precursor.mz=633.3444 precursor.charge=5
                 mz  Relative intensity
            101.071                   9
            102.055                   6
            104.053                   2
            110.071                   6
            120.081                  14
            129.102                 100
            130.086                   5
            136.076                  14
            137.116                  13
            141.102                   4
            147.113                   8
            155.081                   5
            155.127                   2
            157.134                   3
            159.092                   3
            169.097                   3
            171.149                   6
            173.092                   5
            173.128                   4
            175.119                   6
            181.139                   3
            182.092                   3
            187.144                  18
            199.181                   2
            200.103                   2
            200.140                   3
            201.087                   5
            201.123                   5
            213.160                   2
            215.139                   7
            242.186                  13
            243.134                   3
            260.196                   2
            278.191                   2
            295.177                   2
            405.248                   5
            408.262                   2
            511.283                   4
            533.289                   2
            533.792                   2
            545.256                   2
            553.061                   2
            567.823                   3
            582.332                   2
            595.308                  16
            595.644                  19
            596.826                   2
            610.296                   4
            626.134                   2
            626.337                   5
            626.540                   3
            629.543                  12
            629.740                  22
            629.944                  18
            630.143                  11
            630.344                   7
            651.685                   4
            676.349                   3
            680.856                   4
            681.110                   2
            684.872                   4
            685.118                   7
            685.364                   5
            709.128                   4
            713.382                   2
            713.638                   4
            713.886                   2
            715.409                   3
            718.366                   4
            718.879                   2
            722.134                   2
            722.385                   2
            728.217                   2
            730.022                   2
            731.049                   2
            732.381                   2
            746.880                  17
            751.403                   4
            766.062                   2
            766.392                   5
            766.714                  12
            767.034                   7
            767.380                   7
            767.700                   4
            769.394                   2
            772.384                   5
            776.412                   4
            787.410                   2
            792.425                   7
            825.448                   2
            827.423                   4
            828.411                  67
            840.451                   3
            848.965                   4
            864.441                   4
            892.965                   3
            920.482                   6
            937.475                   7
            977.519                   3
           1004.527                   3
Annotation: 101.071 is a1; 102.055 is Imm-E; 129.102 is y1-H2O; 130.086 is y1-NH3; 136.076 is Imm-Y; 147.113 is y1; 159.092 is Imm-W; 182.092 is b2-H2O; 200.103 is b2; 242.186 is y2-H2O; 260.196 is y2; 295.177 is b3-H2O; 405.248 is y3-H2O; 408.262 is b4-H2O; 533.289 is y8++; 533.792 is y8++ isotope; 596.826 is b11-NH3++; 629.543 is precursor-H2O^5; 629.740 is precursor-NH3^5; 629.944 is precursor-NH3^5 isotope; 630.143 is precursor-NH3^5 2nd isotope; 630.344 is precursor-NH3^5 3rd isotope; 651.685 is y16+++; 751.403 is y6; 776.412 is y12++; 827.423 is y21+++; 840.451 is y13++; 937.475 is y7
Possible identities:
1. QALLKQGQDNLSSVKETQKKWAEQYLK isolated at M+1, probable
PTMs: none | Chemical formula: C140H229N39O44 | Theoretical neutral mass: 3160.6881 Da | Backbone bonds with an ion: 10 of 26 | Source protein: Endoplasmic reticulum resident protein 29 (ERP29, P30040) | Protein positions: 178-204 | Measured neutral mass: 3161.686 Da (M+1 peak) | Stretches of unproven order: Q1-A2, L3-Q6, G7-L11, S12-V14, E16-K19, A22-Y25

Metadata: The specimen is from Homo sapiens. Cleavage enzyme: trypsin. Fragmentation: HCD.